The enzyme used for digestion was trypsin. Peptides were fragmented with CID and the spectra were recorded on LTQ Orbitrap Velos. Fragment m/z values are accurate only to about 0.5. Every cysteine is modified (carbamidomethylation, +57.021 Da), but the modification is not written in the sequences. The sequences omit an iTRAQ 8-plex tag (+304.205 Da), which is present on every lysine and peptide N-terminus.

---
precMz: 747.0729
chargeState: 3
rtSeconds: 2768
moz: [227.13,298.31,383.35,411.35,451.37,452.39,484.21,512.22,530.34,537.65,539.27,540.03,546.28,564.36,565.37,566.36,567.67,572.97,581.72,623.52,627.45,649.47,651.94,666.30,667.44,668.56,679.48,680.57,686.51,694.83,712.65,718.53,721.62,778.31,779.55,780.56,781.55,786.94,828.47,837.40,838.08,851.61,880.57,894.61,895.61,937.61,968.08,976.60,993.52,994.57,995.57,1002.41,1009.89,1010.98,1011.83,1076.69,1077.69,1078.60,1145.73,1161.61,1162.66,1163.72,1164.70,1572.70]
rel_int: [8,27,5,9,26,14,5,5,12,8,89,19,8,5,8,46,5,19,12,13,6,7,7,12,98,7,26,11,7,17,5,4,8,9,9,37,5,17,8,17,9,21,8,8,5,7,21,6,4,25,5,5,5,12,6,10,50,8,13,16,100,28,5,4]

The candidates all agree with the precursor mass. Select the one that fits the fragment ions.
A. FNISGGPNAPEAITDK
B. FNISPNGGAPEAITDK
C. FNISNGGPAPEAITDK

The answer is C, FNISNGGPAPEAITDK. The b and y ions that match come to 15 for A, 13 for B and 18 for C.

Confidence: firm
Identified fragments: 451.37 is y1 | 667.44 is y3 | 780.56 is y4 | 851.61 is y5 | 1077.69 is y7 | 539.27 is y7²⁺ | 623.52 is y9²⁺ | 651.94 is y10²⁺ | 894.61 is y15²⁺ | 679.48 is b3 | 880.57 is b5 | 937.61 is b6 | 994.57 is b7 | 546.28 is b8²⁺ | 1162.66 is b9 | 581.72 is b9²⁺ | 694.83 is b11²⁺ | 786.94 is b13²⁺ | 649.47 is y3-H2O | 976.60 is b7-H2O | 572.97 is b9-H2O²⁺ | 721.62 is b12-H2O²⁺ | 566.36 is y2 or b2 | 828.47 is b14-H2O²⁺ or y14-H2O²⁺ | 837.40 is b14²⁺ or y14²⁺ | 668.56 is y3 13C | 781.55 is y4 13C | 995.57 is b7 13C | 1078.60 is y7 13C | 1163.72 is b9 13C